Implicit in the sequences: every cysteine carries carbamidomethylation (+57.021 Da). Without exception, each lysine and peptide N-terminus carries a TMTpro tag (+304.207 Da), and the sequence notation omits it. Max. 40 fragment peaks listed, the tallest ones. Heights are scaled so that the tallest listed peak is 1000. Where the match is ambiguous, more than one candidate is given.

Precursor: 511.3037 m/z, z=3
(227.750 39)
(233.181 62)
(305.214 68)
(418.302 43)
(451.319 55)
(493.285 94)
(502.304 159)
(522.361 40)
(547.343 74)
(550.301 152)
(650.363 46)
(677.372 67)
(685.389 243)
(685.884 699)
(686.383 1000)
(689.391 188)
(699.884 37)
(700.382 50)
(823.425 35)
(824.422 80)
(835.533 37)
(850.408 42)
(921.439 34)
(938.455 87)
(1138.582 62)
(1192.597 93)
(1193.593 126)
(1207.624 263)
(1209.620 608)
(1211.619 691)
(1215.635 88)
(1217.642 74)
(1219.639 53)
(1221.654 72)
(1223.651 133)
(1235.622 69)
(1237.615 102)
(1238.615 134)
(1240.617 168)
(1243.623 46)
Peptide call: not identified

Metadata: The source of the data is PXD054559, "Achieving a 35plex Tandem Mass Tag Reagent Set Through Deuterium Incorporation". Species sampled: Homo sapiens. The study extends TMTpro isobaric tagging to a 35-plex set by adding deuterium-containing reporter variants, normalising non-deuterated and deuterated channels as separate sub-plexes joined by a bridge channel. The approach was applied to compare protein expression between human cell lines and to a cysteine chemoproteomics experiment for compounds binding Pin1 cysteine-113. Experimental condition: material: cells. Digest: trypsin. The spectra were recorded with HCD fragmentation.